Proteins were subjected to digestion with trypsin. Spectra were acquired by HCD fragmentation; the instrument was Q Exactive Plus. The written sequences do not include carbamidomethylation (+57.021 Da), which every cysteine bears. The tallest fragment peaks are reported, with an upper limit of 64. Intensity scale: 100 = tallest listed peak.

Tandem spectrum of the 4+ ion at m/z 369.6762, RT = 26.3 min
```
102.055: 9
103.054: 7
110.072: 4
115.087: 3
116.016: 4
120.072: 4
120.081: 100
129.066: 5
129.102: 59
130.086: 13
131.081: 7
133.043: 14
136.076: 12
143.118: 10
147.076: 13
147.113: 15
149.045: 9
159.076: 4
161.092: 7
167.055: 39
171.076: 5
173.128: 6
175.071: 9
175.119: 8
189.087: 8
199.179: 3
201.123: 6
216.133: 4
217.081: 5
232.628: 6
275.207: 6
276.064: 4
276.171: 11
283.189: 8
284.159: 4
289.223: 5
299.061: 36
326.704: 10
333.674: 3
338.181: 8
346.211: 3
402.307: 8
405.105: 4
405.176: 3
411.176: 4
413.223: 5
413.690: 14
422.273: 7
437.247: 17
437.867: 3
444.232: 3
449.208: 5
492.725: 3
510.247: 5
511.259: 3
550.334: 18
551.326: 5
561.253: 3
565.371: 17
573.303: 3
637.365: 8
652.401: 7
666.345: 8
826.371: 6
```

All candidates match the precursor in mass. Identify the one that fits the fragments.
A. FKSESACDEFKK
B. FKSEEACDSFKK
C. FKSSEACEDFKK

A, namely FKSESACDEFKK.

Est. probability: 0.99
Peak identities:
y1+ 147.113
y2+ 275.207
y3+ 422.273
y4+ 551.326
y5+ 666.345
y5++ 333.674
y6+ 826.371
y6++ 413.690
y7++ 449.208
y8++ 492.725
b2+ 276.171
y1-H2O+ 129.102
y1-NH3+ 130.086
y6-NH3++ 405.176
int. CDE 405.105
imm(E) 102.055
imm(F) 120.081
imm(C(cam)) 133.043